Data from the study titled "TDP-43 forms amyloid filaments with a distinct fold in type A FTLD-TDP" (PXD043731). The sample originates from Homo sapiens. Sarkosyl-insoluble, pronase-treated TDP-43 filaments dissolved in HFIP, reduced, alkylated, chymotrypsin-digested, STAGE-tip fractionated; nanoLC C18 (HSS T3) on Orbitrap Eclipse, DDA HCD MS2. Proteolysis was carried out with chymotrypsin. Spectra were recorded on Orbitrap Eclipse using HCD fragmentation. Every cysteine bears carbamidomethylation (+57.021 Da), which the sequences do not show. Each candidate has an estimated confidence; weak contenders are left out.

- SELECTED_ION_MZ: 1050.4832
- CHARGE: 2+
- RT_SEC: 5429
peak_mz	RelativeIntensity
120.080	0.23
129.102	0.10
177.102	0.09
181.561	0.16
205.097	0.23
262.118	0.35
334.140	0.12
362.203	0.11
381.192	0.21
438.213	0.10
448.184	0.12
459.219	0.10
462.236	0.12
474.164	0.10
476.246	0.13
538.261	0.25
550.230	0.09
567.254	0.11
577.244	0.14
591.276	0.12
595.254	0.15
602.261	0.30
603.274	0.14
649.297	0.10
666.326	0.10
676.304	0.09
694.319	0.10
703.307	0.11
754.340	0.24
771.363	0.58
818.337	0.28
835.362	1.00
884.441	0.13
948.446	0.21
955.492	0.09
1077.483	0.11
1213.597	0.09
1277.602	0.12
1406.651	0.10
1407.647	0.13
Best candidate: FGGFGEVESIELPM(ox)DNKTN (toss-up) / FGGFGEVESIELP(ox)MDNKTN (toss-up)
Species: Homo sapiens
Annotated peaks (top candidate): 120.080 -> immonium F; 177.102 -> a2; 205.097 -> b2; 262.118 -> b3; 334.140 -> int. FGE; 362.203 -> y3; 459.219 -> y4-NH3; 474.164 -> int. PM(ox)DN; 476.246 -> y4; 567.254 -> a6; 577.244 -> b6-H2O; 591.276 -> y5; 595.254 -> b6; 602.261 -> int. PM(ox)DNK; 666.326 -> a7; 676.304 -> b7-H2O; 694.319 -> b7; 703.307 -> int. PM(ox)DNKT; 771.363 -> y7-CH4SO; 818.337 -> y7-NH3; 835.362 -> y7; 884.441 -> y8-CH4SO; 948.446 -> y8; 1077.483 -> y9; 1277.602 -> y11; 1406.651 -> y12; 1407.647 -> y12 M+1